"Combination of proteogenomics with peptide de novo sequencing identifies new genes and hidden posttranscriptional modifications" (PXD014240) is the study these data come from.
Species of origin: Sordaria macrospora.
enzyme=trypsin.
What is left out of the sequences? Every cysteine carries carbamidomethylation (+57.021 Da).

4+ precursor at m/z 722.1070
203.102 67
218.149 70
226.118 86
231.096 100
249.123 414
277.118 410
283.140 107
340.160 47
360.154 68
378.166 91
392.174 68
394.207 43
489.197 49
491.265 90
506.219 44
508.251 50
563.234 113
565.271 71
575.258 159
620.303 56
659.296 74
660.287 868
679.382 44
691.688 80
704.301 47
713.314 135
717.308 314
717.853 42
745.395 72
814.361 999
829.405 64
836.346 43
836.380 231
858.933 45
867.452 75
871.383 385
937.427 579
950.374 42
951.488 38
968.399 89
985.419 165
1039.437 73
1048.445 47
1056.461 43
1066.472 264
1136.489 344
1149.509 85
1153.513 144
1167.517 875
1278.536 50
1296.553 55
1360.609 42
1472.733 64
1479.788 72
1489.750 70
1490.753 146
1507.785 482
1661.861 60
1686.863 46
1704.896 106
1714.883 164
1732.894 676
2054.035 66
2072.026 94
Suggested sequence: KDATQDGIKHLNSVPGAPANGPGPGNCGR, probability 0.99
Mods: only the fixed ones; Calculated mass: 2884.3998 Da; Mass error: -0.3 ppm; Matched intensity: 56%; Backbone bonds with an ion: 13 of 28; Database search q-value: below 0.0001; From protein: Uncharacterized protein (SMACR_04238, A0A8S8ZR18); Species: Sordaria macrospora
Annotation: b2-H2O at 226.118; int. PAN at 283.140; int. PANG at 340.160; y3 at 392.174; int. PGAPA at 394.207; int. PGAPAN at 508.251; y5 at 563.234; b6 at 659.296; y6 at 660.287; y7 at 717.308; prec-NH3++++ at 717.853; b14-H2O++ at 745.395; y8 at 814.361; b8 at 829.405; y9 at 871.383; y10-NH3 at 968.399; y10 at 985.419; y11-NH3 at 1039.437; y11 at 1056.461; y12-NH3 at 1136.489; y12 at 1153.513; a14 at 1479.788; b14-NH3 at 1490.753; b14 at 1507.785; b16 at 1661.861; a17 at 1704.896; b17-H2O at 1714.883; b17 at 1732.894; b21-H2O at 2054.035
Likely co-fragmented peptide: FETETDTECIAK [z=2] - y2 at 218.149; b2 at 277.118; b3 at 378.166; y4 at 491.265; y5 at 620.303; y7 at 836.380; y8 at 937.427; y9 at 1066.472; y10 at 1167.517; y11 at 1296.553